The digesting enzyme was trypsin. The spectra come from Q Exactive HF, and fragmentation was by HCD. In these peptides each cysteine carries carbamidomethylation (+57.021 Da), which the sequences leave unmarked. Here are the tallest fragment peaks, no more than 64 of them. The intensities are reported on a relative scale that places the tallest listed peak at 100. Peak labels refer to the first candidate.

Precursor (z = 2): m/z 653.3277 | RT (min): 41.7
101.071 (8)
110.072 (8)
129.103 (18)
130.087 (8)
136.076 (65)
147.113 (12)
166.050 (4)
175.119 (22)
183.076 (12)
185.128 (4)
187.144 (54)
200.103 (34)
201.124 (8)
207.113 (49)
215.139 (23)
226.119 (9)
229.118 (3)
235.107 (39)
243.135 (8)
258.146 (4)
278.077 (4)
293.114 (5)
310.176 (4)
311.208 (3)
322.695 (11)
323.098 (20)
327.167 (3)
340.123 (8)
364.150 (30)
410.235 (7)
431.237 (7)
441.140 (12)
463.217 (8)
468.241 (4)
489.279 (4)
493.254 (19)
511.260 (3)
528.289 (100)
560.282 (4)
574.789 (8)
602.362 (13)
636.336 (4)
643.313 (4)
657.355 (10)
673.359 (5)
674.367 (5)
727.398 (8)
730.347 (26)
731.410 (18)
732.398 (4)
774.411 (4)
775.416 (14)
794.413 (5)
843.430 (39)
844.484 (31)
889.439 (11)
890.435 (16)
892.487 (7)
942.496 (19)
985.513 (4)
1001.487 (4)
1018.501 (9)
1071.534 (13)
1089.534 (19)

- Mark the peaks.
  101.071: imm. Q; 136.076: imm. Y; 175.119: y1; 201.124: int(LS); 207.113: a2; 226.119: int(PQ); 229.118: int(EV); 235.107: b2; 293.114: int(YE); 364.150: b3; 431.237: y3; 463.217: b4; 511.260: y4-NH3; 528.289: y4; 643.313: y5; 730.347: y6; 843.430: y7; 942.496: y8; 1071.534: y9

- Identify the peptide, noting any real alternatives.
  {"AYEVLSDPQQR": "very high, 99%"}
Probably mixed in: TLAQDTLEANAR, 2+, precursor 651.84. Ions: 215.139: b2; 560.282: y5; 673.359: y6; 774.411: y7; 889.439: y8